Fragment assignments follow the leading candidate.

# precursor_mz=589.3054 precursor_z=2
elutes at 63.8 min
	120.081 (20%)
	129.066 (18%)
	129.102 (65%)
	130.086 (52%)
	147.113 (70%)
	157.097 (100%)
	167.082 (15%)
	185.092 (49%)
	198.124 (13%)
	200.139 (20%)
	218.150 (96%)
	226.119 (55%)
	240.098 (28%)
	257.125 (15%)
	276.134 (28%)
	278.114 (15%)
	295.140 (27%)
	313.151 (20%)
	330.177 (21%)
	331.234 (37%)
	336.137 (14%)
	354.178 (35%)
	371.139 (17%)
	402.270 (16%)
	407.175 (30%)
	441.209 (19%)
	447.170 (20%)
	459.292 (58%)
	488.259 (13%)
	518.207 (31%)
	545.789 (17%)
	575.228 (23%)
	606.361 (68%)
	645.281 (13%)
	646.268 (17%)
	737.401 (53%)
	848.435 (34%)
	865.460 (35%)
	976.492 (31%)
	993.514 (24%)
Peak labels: 147.113 y1 +K, 218.150 y2 +A, 331.234 y3 +I, 402.270 y4 +A, 459.292 y5 +G, 606.361 y6 +F, 737.401 y7 +M, 865.460 y8 +Q, 993.514 y9 +Q, 545.789 y10++ +P, 185.092 b2 +SP, 313.151 b3 +Q, 441.209 b4 +Q, 129.102 y1-H2O, 130.086 y1-NH3, 200.139 y2-H2O, 848.435 y8-NH3, 976.492 y9-NH3, 167.082 b2-H2O, 295.140 b3-H2O, 157.097 a2, 129.066 int GA, 198.124 int PQ-CO, 226.119 int PQ, 257.125 int QQ, 276.134 int FGA, 336.137 int MFG, 354.178 int PQQ, 407.175 int QMF, 120.081 imm(F)
Candidate peptides:
#1 SPQQMFGAIAK | 99%
Precursor error: +0.1 ppm; Explained intensity: 85%; Neutral mass: 1176.596 Da; Residues whose order the peaks leave open: none

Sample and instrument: Cleavage enzyme: trypsin. These are HCD spectra acquired on Q Exactive.